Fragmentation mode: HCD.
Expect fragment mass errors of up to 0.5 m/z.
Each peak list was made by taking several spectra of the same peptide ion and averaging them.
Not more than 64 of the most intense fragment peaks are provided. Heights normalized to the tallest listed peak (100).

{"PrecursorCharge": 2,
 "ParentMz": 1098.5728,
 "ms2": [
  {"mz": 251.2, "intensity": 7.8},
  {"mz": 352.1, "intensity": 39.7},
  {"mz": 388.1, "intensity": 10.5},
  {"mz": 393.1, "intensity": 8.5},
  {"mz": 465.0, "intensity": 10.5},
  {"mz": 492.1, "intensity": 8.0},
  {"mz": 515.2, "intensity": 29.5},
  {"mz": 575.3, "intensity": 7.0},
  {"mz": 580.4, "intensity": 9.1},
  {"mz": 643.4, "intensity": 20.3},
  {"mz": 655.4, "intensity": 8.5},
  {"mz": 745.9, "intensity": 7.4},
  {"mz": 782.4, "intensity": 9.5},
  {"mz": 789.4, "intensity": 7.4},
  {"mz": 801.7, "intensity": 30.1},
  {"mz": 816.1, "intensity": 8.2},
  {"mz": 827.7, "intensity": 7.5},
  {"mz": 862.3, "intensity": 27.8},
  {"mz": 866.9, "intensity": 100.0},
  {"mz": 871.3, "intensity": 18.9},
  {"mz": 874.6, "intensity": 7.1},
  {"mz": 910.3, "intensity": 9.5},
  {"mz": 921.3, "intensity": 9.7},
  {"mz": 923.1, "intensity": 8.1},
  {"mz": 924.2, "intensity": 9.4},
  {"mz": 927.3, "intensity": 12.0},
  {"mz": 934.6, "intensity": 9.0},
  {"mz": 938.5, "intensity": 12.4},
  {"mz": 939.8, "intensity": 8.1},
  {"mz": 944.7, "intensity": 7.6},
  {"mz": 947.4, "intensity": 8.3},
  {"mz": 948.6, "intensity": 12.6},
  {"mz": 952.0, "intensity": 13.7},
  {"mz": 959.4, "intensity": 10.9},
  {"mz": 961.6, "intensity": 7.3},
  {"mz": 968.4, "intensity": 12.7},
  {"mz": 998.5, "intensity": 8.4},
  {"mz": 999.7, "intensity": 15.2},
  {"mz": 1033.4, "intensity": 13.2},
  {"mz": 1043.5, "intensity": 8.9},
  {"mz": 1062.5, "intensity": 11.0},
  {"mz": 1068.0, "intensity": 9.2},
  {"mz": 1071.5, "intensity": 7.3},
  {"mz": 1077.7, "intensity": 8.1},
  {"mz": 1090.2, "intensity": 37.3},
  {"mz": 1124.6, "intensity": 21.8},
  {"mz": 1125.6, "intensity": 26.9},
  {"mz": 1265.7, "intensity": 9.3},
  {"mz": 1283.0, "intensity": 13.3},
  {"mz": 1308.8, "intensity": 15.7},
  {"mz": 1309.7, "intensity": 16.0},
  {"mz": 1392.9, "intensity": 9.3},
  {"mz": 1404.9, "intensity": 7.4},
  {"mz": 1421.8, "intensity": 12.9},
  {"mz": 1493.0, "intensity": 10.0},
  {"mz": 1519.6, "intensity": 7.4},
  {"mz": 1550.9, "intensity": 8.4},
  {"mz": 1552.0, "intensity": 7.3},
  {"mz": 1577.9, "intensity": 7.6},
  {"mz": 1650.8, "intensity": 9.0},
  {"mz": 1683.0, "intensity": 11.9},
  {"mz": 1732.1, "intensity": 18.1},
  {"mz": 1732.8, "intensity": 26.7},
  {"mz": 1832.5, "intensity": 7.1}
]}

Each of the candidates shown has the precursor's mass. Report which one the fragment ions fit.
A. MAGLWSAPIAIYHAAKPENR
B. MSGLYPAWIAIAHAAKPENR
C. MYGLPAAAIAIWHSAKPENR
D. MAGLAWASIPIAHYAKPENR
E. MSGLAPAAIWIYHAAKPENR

MYGLPAAAIAIWHSAKPENR, candidate C.

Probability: 99%
Labelled peaks: 352.1 is b3+; 465.0 is b4+; 515.2 is y4+; 643.4 is y5+; 782.4 is y14++; 801.7 is y7+; 866.9 is y16++; 921.3 is y8-NH3+; 923.1 is y17++; 938.5 is y8+; 959.4 is b10+; 1033.4 is y19++; 1124.6 is y9+; 1308.8 is y11+; 1309.7 is y11+ isotope; 1404.9 is y12-NH3+; 1421.8 is y12+; 1493.0 is y13+; 1732.1 is y16+